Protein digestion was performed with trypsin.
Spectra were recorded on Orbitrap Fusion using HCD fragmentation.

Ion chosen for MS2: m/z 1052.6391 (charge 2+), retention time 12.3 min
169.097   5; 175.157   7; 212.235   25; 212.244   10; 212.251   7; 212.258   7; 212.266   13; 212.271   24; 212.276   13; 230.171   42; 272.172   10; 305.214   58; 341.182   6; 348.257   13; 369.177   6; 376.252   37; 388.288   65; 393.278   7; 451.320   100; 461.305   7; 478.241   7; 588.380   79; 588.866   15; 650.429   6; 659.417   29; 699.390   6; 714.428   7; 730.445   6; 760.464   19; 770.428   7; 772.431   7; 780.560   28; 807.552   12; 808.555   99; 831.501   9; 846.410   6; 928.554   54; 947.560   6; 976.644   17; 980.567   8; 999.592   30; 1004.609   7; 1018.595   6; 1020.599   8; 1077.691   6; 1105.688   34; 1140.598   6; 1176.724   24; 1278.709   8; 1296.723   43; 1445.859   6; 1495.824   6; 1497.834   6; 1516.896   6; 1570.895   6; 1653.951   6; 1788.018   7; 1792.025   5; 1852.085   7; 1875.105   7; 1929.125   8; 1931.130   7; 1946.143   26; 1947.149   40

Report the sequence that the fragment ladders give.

With m/z 1052.6391 and charge 2+, the precursor has a neutral mass of 2103.264 Da.

y-ion series, C-terminus onward, starting at 19.018 (water plus a proton):
y1 451.320: +432.302 = K(+304.21)
y2 588.380: +137.060 = H
y3 659.417: +71.037 = A
y4 760.464: +101.047 = T
y5 831.501: +71.037 = A
y6 928.554: +97.053 = P
y7 999.592: +71.038 = A
y? 1296.723: +297.131 = an unresolved gap
Gap from the last y ion to MH+: 807.55 = a gap consistent with A + K(+304.21), after taking off the terminal +304.21

Take a proton (1.007) as the start and read the b series from the N-terminus:
b1 376.252: +375.245 = A with the terminal +304.21
b2 808.555: +432.303 = K(+304.21)
b4 976.644: +168.089 = a gap consistent with A + P
b5 1105.688: +129.044 = E
b6 1176.724: +71.036 = A
b? 1445.859: +269.135 = an unresolved gap
b? 1516.896: +71.037 = A
b? 1653.951: +137.055 = H
Last b -> MH+ - H2O (whole peptide): 432.31 = K(+304.21)

Partial sequence: [+304.2071]-AK[+304.2071][gap 168.089]EAPATAHK[+304.2071].

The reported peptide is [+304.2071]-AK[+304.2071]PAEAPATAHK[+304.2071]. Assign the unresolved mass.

PA accounts for the 168.089 gap (calc. 168.090).
The whole peptide comes to 2103.262 Da, against 2103.264 measured.

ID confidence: almost certain, 99%
Marked peaks: y1 at 451.320; y2 at 588.380; y3 at 659.417; y4 at 760.464; y5 at 831.501; y6 at 928.554; y7 at 999.592; y10 at 1296.723; b1 at 376.252; b2 at 808.555; b4 at 976.644; b5 at 1105.688; b6 at 1176.724; b6^2 at 588.866; b9 at 1445.859; b10 at 1516.896; b11 at 1653.951; y10-H2O at 1278.709; b9-H2O^2 at 714.428; a1 at 348.257; a2 at 780.560; a5 at 1077.691; int PA at 169.097; int APAT at 341.182; int PAEA at 369.177; int PATAH at 478.241; int K[+304.2071]PAE at 730.445; tag ion at 305.214